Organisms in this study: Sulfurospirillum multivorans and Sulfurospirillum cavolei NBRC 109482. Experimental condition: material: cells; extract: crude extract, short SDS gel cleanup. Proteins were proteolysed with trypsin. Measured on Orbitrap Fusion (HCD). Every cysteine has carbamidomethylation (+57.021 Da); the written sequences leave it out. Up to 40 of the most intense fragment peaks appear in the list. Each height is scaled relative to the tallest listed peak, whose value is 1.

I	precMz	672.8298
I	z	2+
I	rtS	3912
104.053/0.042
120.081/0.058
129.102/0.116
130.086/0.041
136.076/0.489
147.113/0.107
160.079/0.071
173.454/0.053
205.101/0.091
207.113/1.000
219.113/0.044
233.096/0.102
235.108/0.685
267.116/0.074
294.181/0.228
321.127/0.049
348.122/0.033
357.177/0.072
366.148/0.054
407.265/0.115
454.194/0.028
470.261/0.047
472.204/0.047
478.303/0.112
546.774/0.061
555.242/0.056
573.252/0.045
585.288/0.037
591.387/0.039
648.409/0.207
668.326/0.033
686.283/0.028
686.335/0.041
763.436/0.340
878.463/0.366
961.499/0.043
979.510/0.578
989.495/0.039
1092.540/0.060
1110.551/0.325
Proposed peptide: AYMTDN(+0.98)GLAIFK - 99%
PTMs: deamidation on N6 | Monoisotopic mass: 1343.6431 Da | Mass error: +1.4 ppm | Bond coverage: 10 of 11 | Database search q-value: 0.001 | Organism: Sulfurospirillum multivorans | Observed mass: 1343.645 Da | Order taken from the database: A1-Y2
Peak annotations: 104.053: imm. M; 120.081: imm. F; 129.102: y(1)-H2O; 130.086: y(1)-NH3; 136.076: imm. Y; 147.113: y(1); 205.101: MT-CO internal; 207.113: a(2); 233.096: MT internal; 235.108: b(2); 294.181: y(2); 348.122: MTD internal; 357.177: N(+0.98)GLA internal; 366.148: b(3); 407.265: y(3); 478.303: y(4); 546.774: y(10)-H2O^2; 591.387: y(5); 648.409: y(6); 763.436: y(7); 878.463: y(8); 961.499: y(9)-H2O; 979.510: y(9); 1092.540: y(10)-H2O; 1110.551: y(10)